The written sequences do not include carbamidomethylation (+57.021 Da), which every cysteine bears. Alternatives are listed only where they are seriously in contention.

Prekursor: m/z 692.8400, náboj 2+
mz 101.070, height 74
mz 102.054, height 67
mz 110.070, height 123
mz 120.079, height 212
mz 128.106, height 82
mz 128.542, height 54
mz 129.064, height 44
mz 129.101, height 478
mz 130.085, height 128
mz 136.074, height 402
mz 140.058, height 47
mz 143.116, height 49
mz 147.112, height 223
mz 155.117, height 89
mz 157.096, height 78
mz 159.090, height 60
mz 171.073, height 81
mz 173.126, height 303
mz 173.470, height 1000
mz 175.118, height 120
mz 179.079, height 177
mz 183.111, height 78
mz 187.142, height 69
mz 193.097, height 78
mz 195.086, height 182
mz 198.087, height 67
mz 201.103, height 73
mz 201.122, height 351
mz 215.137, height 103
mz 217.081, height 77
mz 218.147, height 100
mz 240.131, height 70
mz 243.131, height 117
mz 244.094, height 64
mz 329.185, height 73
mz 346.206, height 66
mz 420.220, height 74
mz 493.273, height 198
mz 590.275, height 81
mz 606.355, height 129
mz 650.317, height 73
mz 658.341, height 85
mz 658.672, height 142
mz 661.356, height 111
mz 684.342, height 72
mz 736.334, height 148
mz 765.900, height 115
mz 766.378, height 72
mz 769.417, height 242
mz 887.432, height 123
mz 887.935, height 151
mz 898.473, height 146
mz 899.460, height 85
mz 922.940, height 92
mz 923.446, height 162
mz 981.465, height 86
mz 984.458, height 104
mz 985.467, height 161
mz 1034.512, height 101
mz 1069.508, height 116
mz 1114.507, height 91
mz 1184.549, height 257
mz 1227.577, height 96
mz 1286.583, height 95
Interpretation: VTDGNEYLFQAK (0.99)
PTMs: none; Theoretical neutral mass: 1383.6670 Da; Bonds covered: 7 of 11; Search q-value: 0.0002; From protein: Spectrin beta chain, non-erythrocytic 1-like (ROHU_035131, A0A498LHV0); Residues whose order the peaks leave open: V1-T2, D3-E6
Assigned peaks: 101.07 [Imm-Q], 102.05 [Imm-E], 120.08 [Imm-F], 129.10 [y(1)-H2O], 130.09 [y(1)-NH3], 136.07 [Imm-Y], 147.11 [y(1)], 173.13 [a(2)], 183.11 [b(2)-H2O], 201.12 [b(2)], 218.15 [y(2)], 346.21 [y(3)], 493.27 [y(4)], 606.36 [y(5)], 769.42 [y(6)], 1184.55 [y(10)]

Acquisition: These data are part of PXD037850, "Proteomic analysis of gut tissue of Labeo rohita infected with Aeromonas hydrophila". organism=Labeo rohita. SDS lysis, FASP trypsin digestion, C18 tip cleanup; 1 ug peptides on Easy-nLC 1200 with Orbitrap Fusion, 120 min gradient, DDA, label-free quantification. The sample: material: intestine tissue; treatment: vehicle (PBS injection); time: 48 hours post infection. The proteins had been digested by trypsin. Tandem mass spectra were obtained on Orbitrap Fusion by means of HCD fragmentation.